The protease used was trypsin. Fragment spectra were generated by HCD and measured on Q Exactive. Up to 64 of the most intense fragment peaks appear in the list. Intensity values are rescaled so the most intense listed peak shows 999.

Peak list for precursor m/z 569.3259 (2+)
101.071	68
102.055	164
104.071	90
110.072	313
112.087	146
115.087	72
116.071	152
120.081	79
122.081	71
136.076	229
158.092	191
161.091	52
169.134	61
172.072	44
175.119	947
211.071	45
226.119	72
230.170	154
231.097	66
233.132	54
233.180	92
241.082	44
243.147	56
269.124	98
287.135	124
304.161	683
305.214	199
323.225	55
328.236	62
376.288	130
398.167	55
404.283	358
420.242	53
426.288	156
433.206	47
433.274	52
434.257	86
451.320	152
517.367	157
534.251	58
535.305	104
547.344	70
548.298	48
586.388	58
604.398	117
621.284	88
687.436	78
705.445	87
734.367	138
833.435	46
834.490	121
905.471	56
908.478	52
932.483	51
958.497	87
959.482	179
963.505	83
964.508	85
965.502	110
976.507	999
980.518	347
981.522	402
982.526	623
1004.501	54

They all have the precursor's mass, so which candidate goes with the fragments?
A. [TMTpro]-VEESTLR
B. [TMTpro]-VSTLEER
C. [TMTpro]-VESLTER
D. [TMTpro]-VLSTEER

[TMTpro]-VLSTEER, listed as D. Series b and y, matched ions: 3 for A, 7 for B, 5 for C and 11 for D.

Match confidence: 0.99
Peak labels:
175.119: y1
304.161: y2
404.283: b1
305.214: cleaved tag
158.092: y1-NH3
102.055: imm(E)
517.367: b2
112.087: imm(R-NH3)
734.367: y6
376.288: a1
287.135: y2-NH3
834.490: b5
604.398: b3
621.284: y5
705.445: b4
687.436: b4-H2O
586.388: b3-H2O
534.251: y4
433.206: y3